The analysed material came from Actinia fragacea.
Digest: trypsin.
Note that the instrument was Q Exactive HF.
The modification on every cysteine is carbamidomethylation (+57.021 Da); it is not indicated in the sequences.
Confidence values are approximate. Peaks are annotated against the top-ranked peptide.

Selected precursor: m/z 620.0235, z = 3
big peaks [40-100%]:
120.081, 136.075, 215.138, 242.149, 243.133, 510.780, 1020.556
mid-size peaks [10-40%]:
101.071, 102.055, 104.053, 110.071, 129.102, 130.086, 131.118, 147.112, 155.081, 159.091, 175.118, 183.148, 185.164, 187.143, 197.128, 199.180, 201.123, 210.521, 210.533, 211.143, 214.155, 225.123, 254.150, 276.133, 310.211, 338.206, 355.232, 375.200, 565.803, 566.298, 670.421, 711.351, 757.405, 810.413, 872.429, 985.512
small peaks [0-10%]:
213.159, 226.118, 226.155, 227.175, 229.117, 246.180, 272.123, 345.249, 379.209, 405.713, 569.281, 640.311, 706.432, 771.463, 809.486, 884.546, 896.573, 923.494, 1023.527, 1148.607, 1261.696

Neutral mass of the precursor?
With 1.00728 as the proton mass, (m/z − 1.00728) × 3 = 1857.049 Da.

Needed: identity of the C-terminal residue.
R, that is, arginine.

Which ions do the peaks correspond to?
175.12 = y1, 569.28 = y4, 640.31 = y5, 711.35 = y6, 810.41 = y7, 405.71 = y7 2+, 923.49 = y8, 1020.56 = y9, 510.78 = y9 2+, 1148.61 = y10, 1261.70 = y11, 243.13 = b2, 276.13 = y4-H2O 2+, 565.80 = y10-H2O 2+, 566.30 = y10-NH3 2+, 225.12 = b2-H2O, 338.21 = b3-H2O, 102.06 = a1, 215.14 = a2, 183.15 = PL-CO internal, 185.16 = LV-CO internal, 199.18 = LI-CO internal, 211.14 = PL internal, 213.16 = LV internal, 214.16 = IQ-CO internal, 226.12 = QP internal, 227.18 = LI internal, 242.15 = IQ internal, 310.21 = PLV internal, 355.23 = LIQ internal, 379.21 = VAAH internal, 101.07 = imm. Q, 110.07 = imm. H

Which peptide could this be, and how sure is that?
ELIQILQPLVAAHQER
Confidence in the match: 99%

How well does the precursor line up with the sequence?
Using the theoretical m/z of 620.0230, one obtains an error of +0.8 ppm.